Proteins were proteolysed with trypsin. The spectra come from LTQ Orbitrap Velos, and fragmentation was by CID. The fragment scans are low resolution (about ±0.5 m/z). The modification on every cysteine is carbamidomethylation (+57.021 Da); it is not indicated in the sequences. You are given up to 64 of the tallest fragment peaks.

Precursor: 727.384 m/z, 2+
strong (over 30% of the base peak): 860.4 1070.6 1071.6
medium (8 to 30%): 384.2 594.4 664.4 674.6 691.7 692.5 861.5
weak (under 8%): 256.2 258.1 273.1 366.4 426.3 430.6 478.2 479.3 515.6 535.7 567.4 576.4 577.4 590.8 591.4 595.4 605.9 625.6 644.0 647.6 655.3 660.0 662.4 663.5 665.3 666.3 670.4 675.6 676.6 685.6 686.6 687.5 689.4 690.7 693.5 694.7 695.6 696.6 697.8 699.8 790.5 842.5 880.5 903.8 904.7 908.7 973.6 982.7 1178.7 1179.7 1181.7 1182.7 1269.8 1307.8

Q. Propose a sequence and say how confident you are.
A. {"PSAQPLPVSVSDEK": "99%"}

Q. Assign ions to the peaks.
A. 1070.6 [y(10)]; 860.4 [y(8)]; 1071.6 [y(10) isotope]; 384.2 [b(4)]; 861.5 [y(8) isotope]; 664.4 [y(6)]; 594.4 [b(6)]; 1178.7 [b(12)]; 478.2 [y(4)]; 973.6 [y(9)]; 1181.7 [y(11)-NH3]; 1179.7 [b(12) isotope]; 665.3 [y(6) isotope]; 1269.8 [y(12)]; 366.4 [b(4)-H2O]; 842.5 [y(8)-H2O]; 595.4 [b(6) isotope]; 790.5 [b(8)]; 258.1 [y(2)-H2O]; 256.2 [b(3)]; 1307.8 [b(13)]; 576.4 [b(6)-H2O]; 1182.7 [y(11)-NH3 isotope]